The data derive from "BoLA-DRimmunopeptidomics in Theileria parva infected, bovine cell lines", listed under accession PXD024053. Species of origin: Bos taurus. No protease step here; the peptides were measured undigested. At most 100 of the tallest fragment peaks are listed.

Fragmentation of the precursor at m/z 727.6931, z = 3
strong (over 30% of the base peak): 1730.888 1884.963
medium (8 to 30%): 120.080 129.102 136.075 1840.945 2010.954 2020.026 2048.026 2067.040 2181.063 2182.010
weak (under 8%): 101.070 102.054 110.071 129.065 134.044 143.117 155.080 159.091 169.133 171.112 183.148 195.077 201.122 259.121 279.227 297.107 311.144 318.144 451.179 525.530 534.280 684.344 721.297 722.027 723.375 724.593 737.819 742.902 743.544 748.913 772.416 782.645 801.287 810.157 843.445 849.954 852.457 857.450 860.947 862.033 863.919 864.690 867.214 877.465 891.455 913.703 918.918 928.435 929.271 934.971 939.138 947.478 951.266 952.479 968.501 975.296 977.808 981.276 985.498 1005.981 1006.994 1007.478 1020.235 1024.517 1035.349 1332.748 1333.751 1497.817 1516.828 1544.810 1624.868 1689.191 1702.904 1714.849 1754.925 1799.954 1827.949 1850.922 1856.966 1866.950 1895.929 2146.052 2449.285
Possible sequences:
* GLDDFRKSQELRVWPGYD, very likely
Modified residues: none; Calculated mass: 2180.0651 Da; Error: -3.5 ppm; Share of listed intensity explained: 64%; Bond coverage: 8 of 17; Taxon: Bos taurus; Neutral mass: 2180.057 Da; Stretches of unproven order: G1-L2, D4-R12
Interpreted peaks:
| m/z | ion |
|---|---|
| 101.07 | imm. Q |
| 102.05 | imm. E |
| 120.08 | imm. F |
| 134.04 | y1 |
| 136.08 | imm. Y |
| 143.12 | a2 |
| 155.08 | PG internal |
| 159.09 | imm. W |
| 171.11 | b2 |
| 297.11 | y2 |
| 318.14 | PGY internal |
| 451.18 | y4 |
| 723.38 | b12++ |
| 1005.98 | y16++ |
| 1024.52 | b17++ |
| 1544.81 | b13 |
| 1702.90 | a14 |
| 1730.89 | b14 |
| 1799.95 | a15 |
| 1827.95 | b15 |
| 1856.97 | a16 |
| 1866.95 | b16-H2O |
| 1884.96 | b16 |
| 1895.93 | y15 |
| 2010.95 | y16 |
| 2020.03 | a17 |
| 2048.03 | b17 |
| 2181.06 | precursor |
Looks chimeric with: NPESEQYYIIEVNARLSR/3 at m/z 727.70, with y11 1333.75, y13 1624.87, y15 1840.95, y17 2067.04